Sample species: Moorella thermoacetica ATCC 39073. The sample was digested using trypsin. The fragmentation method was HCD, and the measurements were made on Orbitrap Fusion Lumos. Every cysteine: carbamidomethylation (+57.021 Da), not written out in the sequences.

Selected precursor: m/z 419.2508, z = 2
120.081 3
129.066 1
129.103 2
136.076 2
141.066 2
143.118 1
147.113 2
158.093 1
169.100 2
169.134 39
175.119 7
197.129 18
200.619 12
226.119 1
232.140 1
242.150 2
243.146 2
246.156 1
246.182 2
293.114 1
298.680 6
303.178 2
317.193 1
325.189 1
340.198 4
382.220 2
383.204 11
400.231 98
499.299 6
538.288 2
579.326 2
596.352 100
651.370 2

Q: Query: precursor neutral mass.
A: The value is 836.487 Da, the product of (m/z − 1.00728) and 2.

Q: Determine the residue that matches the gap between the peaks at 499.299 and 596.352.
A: Difference 97.053, in line with proline (P) (residue mass 97.053).

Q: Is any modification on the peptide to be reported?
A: None to report.

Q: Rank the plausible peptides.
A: AGIPVPAGR
Est. probability: 99%

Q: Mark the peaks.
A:
* 596.35 = y6
* 400.23 = y4
* 169.13 = int(PV-CO)
* 197.13 = int(PV)
* 200.62 = y4++
* 383.20 = y4-NH3
* 175.12 = y1
* 298.68 = y6++
* 499.30 = y5
* 382.22 = y4-H2O
* 579.33 = y6-NH3
* 303.18 = y3
* 242.15 = b3
* 226.12 = int(PAG)
* 129.07 = b2
* 158.09 = y1-NH3
* 232.14 = y2
* 325.19 = int(VPAG)

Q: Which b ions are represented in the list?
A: b2 and b3.

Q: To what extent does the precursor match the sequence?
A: Theory gives m/z 419.2507; the error is then +0.3 ppm.